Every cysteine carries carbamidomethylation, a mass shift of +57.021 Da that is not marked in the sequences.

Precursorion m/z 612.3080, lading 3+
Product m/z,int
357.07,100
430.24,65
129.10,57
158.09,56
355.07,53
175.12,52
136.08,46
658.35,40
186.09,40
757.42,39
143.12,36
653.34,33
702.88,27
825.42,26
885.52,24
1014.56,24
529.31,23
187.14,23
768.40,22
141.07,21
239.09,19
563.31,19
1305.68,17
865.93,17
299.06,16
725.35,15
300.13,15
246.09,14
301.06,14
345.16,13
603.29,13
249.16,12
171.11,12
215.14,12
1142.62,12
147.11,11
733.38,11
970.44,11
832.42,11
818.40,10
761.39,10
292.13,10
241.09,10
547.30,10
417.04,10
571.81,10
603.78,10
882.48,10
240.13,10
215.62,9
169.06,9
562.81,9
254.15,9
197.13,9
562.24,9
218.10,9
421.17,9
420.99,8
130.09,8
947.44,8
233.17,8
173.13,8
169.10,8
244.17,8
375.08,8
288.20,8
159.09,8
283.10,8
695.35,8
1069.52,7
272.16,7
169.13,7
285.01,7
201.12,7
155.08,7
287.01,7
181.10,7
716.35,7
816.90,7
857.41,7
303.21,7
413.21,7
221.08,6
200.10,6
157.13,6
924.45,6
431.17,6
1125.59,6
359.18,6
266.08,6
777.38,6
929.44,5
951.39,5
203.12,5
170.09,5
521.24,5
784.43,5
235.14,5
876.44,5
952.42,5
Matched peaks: imm Y (136.08) | a2 (158.09) | b2-NH3 (169.06) | internal PA (169.10) | internal VP-CO (169.13) | y1 (175.12) | b2 (186.09) | internal VP (197.13) | y4^2+ (215.62) | internal NM-CO (218.10) | internal NM (246.09) | b3-NH3 (283.10) | internal YQ (292.13) | b3 (300.13) | internal NMV (345.16) | y4-NH3 (413.21) | internal YQE (421.17) | y4 (430.24) | b4 (431.17) | y5 (529.31) | y10-H2O^2+ (562.81) | y10^2+ (571.81) | y11^2+ (653.34) | y6 (658.35) | y12^2+ (702.88) | y7 (757.42) | y13^2+ (768.40) | y14-NH3^2+ (816.90) | y14^2+ (825.42) | y8 (885.52) | y9 (1014.56) | y10-NH3 (1125.59) | y10 (1142.62) | y11 (1305.68)
Ranked matches:
  NANMVYQEKVEVPASR - 99%
Modified residues: none
Monoisotopic mass: 1833.9043 Da
Error: -1.2 ppm
Share of listed intensity explained: 46%
Cleavages seen: 12 of 15
Observed mass: 1833.902 Da
Order not shown by the fragments: N1-A2, P13-S15

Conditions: The origin of the sample is Moorella thermoacetica ATCC 39073. The sample: strain: ATCC 39073; material: spores; treatment: sporulation at 55 °C; medium: meat liver agar; extract: total spore protein extract. Proteolysis: trypsin. Note that the data were acquired on Exactive Plus with HCD fragmentation.